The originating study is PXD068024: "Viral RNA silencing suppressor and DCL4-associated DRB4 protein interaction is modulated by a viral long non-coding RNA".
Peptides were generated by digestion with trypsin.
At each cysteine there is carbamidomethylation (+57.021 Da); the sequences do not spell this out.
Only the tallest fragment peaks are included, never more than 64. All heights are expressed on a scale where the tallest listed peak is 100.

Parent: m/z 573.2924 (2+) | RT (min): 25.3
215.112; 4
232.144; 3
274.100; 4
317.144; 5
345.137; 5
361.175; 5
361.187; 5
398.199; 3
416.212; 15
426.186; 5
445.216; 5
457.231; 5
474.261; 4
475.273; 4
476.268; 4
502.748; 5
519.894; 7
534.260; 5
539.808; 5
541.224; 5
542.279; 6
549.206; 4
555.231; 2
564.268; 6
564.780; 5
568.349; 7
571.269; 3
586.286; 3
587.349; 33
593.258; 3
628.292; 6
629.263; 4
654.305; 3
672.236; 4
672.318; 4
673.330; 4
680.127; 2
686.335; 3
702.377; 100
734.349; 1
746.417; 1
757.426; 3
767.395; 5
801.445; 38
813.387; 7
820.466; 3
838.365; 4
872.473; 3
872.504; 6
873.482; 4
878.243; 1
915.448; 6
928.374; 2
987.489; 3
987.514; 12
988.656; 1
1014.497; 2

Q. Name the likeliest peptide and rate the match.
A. GTDAVDILEGR - very high

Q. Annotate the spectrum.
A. 232.14 [y2], 361.19 [y3], 474.26 [y4], 587.35 [y5], 702.38 [y6], 801.45 [y7], 872.47 [y8], 987.51 [y9], 274.10 [b3], 345.14 [b4], 672.32 [b7], 215.11 [y2-NH3], 541.22 [b6-H2O], 654.31 [b7-H2O], 767.40 [b8-H2O], 317.14 [a4], 564.78 [parent-NH3^2+]

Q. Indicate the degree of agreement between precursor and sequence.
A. The error is -1.9 ppm relative to the theoretical m/z of 573.2935.

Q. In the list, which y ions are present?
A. y2, y3, y4, y5, y6, y7, y8 and y9.

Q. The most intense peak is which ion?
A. The peak at m/z 702.377 is y6: the last 6 residues (DILEGR), charge 1+.

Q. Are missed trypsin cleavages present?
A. Missed sites: 0.